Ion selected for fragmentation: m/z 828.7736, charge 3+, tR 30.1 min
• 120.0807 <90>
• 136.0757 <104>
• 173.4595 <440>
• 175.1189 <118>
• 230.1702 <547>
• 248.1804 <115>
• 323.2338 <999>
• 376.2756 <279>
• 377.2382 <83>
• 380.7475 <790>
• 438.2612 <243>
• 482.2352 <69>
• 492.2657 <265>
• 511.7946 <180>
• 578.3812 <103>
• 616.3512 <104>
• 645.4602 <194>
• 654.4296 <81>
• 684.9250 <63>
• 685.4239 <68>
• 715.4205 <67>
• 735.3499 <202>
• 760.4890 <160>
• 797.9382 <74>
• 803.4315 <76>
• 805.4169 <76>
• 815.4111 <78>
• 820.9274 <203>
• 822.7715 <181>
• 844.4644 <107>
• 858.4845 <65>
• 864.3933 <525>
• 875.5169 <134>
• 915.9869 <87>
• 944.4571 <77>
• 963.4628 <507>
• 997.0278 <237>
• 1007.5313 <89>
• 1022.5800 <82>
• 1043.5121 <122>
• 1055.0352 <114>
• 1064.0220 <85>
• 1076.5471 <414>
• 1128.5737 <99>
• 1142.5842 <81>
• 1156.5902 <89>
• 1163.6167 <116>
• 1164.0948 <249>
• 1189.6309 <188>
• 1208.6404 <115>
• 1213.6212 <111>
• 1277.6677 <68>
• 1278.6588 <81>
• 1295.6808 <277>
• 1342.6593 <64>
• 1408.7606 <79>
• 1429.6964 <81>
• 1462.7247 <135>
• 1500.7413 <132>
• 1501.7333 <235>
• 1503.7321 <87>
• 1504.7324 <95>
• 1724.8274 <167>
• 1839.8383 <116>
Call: [TMT6plex]-FDGGEEVLISGEFN[Deamidated]DLRK[TMT6plex], 0.99
Formula: C105[13C]8H176N24[15N]2O36 | Precursor mass error: +1.6 ppm | Intensity explained: 65% | Backbone bonds with an ion: 13 of 17 | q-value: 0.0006 | From protein: 2,4-dienoyl-CoA reductase [(3E)-enoyl-CoA-producing], mitochondrial (DECR1, Q16698) | Organism: Homo sapiens | Observed mass: 2483.299 Da | Order taken from the database: G3-E5, G11-E12, L16-R17
Assignments: 120.0807 immonium F | 230.1702 tag ion | 323.2338 y3^2+ | 376.2756 y1 | 377.2382 b1 | 380.7475 y4^2+ | 438.2612 y5^2+ | 492.2657 b2 | 511.7946 y6^2+ | 645.4602 y3 | 735.3499 b5 | 760.4890 y4 | 822.7715 prec-H2O^3+ | 858.4845 y5-NH3 | 864.3933 b6 | 875.5169 y5 | 963.4628 b7 | 997.0278 y16^2+ | 1022.5800 y6 | 1076.5471 b8 | 1189.6309 b9 | 1208.6404 y8 | 1277.6677 y9-H2O | 1278.6588 y9-NH3 | 1295.6808 y9 | 1408.7606 y10 | 1462.7247 b12 | 1724.8274 b14 | 1839.8383 b15

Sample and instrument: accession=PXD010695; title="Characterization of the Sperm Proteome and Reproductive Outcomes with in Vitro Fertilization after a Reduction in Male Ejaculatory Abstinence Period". Organism(s): Homo sapiens. The sample: material: sperm from semen; clinical group: normal. Peptides were generated by digestion with trypsin. Which instrument and fragmentation? Orbitrap Fusion and HCD.